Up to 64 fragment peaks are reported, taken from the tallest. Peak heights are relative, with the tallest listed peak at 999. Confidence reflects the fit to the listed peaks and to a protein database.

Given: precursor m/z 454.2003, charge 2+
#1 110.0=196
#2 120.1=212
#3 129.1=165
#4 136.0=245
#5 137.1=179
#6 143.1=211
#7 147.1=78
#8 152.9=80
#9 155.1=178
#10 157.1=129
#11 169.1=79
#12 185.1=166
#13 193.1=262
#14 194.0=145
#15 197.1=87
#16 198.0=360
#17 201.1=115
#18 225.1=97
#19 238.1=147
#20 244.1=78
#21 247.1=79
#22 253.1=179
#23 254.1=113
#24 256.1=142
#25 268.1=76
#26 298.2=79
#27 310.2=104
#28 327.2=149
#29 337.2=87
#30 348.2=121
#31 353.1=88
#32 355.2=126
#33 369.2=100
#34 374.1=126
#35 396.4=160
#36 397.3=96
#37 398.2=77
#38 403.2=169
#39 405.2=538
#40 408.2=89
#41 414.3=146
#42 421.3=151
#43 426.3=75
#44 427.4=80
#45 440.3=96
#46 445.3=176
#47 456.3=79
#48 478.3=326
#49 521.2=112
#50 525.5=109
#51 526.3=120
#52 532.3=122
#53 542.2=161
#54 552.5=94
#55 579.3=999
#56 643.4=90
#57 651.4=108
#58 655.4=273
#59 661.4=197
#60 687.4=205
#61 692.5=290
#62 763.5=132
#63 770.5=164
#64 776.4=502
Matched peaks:
y1+ 155.1
y2+ 256.1
y3+ 403.2
y4+ 532.3
y5+ 661.4
y6+ 776.4
b2+ 247.1
a3+ 348.2
p-H2O++ 445.3
F immonium 120.1
Top candidate: MDEEFTK[+8.0142] 90%
Monoisotopic mass: 906.3884 Da
Intensity explained: 18%
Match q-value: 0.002
Observed mass: 906.386 Da

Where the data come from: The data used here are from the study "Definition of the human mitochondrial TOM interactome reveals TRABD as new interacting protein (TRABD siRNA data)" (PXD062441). The sample was sourced from Homo sapiens. Experimental condition: strain: HEK293 Flp-In T-REx; material: whole cell lysate; medium: SILAC DMEM high glucose with 10% dialyzed FBS; time: 72 h after siRNA transfection; silac mix: TRABD siRNA versus non-targeting siRNA. Protease for the digest: trypsin. Setup: Orbitrap Ascend, HCD. Fragment m/z values are accurate only to about 0.5.